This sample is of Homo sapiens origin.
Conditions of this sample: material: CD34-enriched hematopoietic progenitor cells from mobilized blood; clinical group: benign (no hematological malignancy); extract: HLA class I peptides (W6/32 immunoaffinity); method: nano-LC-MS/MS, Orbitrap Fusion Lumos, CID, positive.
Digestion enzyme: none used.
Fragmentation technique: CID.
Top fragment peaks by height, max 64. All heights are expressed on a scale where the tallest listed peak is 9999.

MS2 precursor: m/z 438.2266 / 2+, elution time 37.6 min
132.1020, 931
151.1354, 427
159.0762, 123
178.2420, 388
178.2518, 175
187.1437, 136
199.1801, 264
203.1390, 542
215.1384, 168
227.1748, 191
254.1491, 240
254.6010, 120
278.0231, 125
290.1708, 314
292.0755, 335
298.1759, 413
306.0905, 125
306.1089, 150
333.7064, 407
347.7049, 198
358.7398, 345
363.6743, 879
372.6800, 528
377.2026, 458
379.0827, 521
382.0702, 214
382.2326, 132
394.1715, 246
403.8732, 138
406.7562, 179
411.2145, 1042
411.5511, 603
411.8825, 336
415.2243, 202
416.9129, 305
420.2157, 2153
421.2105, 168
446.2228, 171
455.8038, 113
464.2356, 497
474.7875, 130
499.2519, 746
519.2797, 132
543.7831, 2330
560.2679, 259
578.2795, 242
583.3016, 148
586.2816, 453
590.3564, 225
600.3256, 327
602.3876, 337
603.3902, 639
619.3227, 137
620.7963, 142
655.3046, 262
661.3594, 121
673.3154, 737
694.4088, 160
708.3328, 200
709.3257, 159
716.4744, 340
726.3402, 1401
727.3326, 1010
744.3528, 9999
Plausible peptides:
* SPLNSSSAL (confidence 99%)
Modified residues: none
Share of listed intensity explained: 52%
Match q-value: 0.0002
Protein: Guanine nucleotide-binding protein-like 3 (GNL3, Q9BVP2)
Position in protein: 312-320
Species: Homo sapiens
Precursor neutral mass: 874.439 Da
Peak identities:
132.1020 → y1
159.0762 → int(SA)
203.1390 → y2
290.1708 → y3
298.1759 → b3
377.2026 → y4
446.2228 → y5-18
464.2356 → y5
499.2519 → b5
560.2679 → y6-18
578.2795 → y6
586.2816 → b6
655.3046 → b7-18
673.3154 → b7
726.3402 → b8-18
727.3326 → b8-17
744.3528 → b8